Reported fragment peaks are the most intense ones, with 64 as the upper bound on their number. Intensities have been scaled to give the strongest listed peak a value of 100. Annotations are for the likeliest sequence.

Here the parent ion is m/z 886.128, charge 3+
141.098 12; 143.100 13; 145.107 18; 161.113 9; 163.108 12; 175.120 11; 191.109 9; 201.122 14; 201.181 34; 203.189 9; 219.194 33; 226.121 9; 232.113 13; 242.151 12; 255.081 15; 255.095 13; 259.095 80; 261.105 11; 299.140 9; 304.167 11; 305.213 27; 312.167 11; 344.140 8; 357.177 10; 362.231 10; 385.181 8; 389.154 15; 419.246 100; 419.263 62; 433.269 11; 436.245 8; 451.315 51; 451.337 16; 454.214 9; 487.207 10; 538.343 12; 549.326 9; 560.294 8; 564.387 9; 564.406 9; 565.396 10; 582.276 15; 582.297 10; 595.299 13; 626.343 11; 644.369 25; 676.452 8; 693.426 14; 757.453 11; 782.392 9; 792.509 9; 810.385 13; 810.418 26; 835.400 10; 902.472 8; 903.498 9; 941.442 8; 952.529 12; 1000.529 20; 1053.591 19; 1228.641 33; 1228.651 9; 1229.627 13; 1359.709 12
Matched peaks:
  451.315 y1
  564.406 y2
  792.509 y4
  952.529 y5
  1053.591 y6
  419.263 b1
  644.369 b3
  757.453 b4
  1000.529 b6
  1228.651 b8
  1359.709 b9
  357.177 LQD internal
  305.213 cleaved tag
Ranking:
1. [iTRAQ8plex]-NPQLQDLDMMLTC[Carbamidomethyl]VEIK[iTRAQ8plex] | very high, 99%
Molecular formula: C100[13C]14H194N28[15N]2O35S3
Calculated mass: 2655.3895 Da
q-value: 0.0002
Precursor neutral mass: 2655.362 Da
Order not fixed by the main ion series: P2-Q3, Q5-D6, L7-D8, M10-L11, V14-E15

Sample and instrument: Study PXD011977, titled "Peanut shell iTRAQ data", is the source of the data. Derived from Arachis hypogaea. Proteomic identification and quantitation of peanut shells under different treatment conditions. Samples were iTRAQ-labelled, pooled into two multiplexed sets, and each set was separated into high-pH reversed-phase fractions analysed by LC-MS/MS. Proteolysis was carried out with trypsin. Tandem mass spectra were obtained on TripleTOF 5600.